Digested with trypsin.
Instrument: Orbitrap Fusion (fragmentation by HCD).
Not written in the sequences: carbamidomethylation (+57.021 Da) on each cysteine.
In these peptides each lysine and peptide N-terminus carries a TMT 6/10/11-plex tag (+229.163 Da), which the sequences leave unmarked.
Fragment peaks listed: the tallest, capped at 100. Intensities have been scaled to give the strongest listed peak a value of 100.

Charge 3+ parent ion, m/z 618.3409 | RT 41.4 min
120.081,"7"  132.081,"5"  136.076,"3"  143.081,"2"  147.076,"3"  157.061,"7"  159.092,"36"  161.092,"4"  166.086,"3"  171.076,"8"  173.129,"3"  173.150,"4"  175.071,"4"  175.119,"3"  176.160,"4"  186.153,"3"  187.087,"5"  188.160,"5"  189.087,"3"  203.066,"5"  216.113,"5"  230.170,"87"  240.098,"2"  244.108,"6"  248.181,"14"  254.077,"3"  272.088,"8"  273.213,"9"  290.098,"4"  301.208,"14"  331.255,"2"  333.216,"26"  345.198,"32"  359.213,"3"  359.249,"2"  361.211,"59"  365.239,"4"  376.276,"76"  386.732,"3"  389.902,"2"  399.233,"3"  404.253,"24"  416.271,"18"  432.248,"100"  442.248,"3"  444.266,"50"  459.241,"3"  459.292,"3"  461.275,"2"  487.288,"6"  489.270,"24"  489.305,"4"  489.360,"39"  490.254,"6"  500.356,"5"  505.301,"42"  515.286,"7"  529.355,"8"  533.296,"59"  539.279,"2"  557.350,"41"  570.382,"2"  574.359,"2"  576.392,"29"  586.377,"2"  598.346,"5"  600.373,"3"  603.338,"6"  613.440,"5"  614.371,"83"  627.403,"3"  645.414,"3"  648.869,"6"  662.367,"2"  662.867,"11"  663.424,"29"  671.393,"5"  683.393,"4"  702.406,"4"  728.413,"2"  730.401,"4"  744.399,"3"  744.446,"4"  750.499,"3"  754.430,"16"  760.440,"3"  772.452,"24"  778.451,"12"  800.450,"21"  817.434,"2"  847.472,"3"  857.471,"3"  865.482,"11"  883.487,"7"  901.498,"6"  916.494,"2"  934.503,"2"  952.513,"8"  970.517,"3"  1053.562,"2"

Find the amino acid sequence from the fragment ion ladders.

The 3+ precursor ion, m/z 618.3409, has neutral mass 1852.001 Da.

Stepping through the y ions from the C-terminus, beginning from water plus a proton (19.018):
y1 376.276: +357.258 = K(+229.16)
y2 489.360: +113.084 = L/I
y3 576.392: +87.032 = S
y4 663.424: +87.032 = S
y5 778.451: +115.027 = D
y6 865.482: +87.031 = S
y7 952.513: +87.031 = S
y8 1053.562: +101.049 = T
Between the last y ion and the whole peptide (MH+): 799.45 = a stretch that the mass alone does not identify

b ladder as read from the N-terminus, with a proton (1.007) as the base:
b1 345.198: +344.191 = D with the terminal +229.16
b2 444.266: +99.068 = V
b3 557.350: +113.084 = L/I
b4 614.371: +57.021 = G
b5 800.450: +186.079 = W
b6 901.498: +101.048 = T

So the match is DVIGWTSSDSSLK, and its mass works out to 1851.998 Da. Note that the steps do not separate L from I.

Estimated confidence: 0.99
Ion assignments: internal SS-28 at 147.076, internal SS-18 at 157.061, immonium W at 159.092, internal TS-28 at 161.092, internal TS-18 at 171.076, internal SS at 175.071, internal TS at 189.087, internal SD at 203.066, internal GW-28 at 216.113, intact tag at 230.170, internal GW at 244.108, internal SSD-18 at 272.088, internal SSD at 290.098, b1 at 345.198, y1-17 at 359.249, y1 at 376.276, a2 at 416.271, b2 at 444.266, y2 at 489.360, a3 at 529.355, b3 at 557.350, y3 at 576.392, a4 at 586.377, b4 at 614.371, y4-18 at 645.414, y4 at 663.424, y5-18 at 760.440, a5 at 772.452, y5 at 778.451, b5 at 800.450, y6-18 at 847.472, y6 at 865.482, b6-18 at 883.487, b6 at 901.498, y7-18 at 934.503, y7 at 952.513, b7-18 at 970.517, y8 at 1053.562
Another precursor seems to contribute: EMLVDGQTHLVLIR [z=3] - y1 at 175.119, b2 at 490.254, y4 at 500.356, b3 at 603.338, y5 at 613.440, b4 at 702.406, y6 at 750.499, b5 at 817.434